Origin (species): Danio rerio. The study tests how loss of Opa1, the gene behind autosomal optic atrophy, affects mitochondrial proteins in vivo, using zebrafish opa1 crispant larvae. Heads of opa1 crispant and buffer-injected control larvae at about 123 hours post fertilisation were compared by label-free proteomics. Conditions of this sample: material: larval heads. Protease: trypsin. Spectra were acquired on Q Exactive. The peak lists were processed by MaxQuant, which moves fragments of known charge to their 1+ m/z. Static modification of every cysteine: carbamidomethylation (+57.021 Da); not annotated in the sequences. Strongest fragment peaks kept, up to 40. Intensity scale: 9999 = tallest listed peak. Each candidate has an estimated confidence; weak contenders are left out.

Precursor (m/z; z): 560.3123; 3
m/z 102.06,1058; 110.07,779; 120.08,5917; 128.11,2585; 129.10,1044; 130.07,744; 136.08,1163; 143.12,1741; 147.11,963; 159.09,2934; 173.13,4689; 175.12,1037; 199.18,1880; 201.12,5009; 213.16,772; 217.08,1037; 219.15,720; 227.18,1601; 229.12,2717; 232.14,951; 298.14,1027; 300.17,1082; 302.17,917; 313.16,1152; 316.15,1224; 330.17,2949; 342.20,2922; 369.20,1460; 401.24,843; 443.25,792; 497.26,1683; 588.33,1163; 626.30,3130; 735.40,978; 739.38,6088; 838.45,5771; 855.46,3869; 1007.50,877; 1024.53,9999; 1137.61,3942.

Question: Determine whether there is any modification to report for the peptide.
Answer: None.

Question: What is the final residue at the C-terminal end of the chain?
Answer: Arginine, symbol R.

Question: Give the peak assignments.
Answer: 102.06 [E immonium] | 110.07 [H immonium] | 159.09 [W immonium] | 173.13 [a2] | 175.12 [y1] | 199.18 [int. IL-CO] | 201.12 [b2] | 213.16 [int. VL] | 217.08 [int. TD] | 227.18 [int. IL] | 229.12 [int. DI] | 232.14 [y2] | 298.14 [b3-H2O] | 300.17 [int. LW] | 316.15 [b3] | 330.17 [int. TDI] | 342.20 [int. DIL] | 369.20 [y3] | 443.25 [int. TDIL] | 497.26 [y4] | 626.30 [y5] | 739.38 [y6] | 838.45 [y7] | 1007.50 [y8-NH3] | 1024.53 [y8] | 1137.61 [y9]

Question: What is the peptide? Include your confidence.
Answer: VTDILLWVLEQHGR, probability 99%

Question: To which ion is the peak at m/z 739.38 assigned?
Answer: m/z 739.38 is identified as y6, representing the last 6 residues (LEQHGR), charge 1+.

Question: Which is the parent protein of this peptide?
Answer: ADP-dependent glucokinase isoform X1 (adpgk, A0AC58IVE4), residues 355 to 368.

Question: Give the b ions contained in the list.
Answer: b2 and b3.

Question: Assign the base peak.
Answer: m/z: 1024.53 | Ion: y8 | Description: the last 8 residues (WVLEQHGR), charge 1+